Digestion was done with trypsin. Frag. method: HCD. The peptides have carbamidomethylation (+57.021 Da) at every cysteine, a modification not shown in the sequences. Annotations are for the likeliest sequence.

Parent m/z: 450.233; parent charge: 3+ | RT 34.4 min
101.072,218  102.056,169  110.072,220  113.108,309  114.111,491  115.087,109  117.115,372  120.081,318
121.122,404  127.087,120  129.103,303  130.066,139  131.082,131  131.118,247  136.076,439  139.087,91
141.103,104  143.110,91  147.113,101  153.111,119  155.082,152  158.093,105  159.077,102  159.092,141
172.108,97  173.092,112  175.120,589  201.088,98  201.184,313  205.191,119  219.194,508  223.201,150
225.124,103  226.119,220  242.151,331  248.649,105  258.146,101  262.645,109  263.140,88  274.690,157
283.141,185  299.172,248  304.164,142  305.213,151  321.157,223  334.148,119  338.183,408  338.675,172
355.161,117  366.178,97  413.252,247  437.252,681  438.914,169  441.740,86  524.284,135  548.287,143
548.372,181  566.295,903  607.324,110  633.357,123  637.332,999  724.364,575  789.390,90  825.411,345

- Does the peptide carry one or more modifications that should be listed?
  None.

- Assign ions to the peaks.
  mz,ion
175.120,y1
338.183,y2
437.252,y3
566.295,y4
637.332,y5
724.364,y6
825.411,y7
242.151,b2
299.172,b3
524.284,b5
158.093,y1-NH3
321.157,y2-NH3
548.287,y4-H2O
225.124,b2-NH3
607.324,b6-H2O
127.087,int GP-CO
131.082,int SA-CO
155.082,int GP
159.077,int SA
173.092,int AE-CO
201.088,int AE
226.119,int PQ
263.140,int VY
283.141,int QGP
101.072,immonium Q
102.056,immonium E
136.076,immonium Y

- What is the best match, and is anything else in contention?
  LQGPQTSAEVYR (prob. 0.99)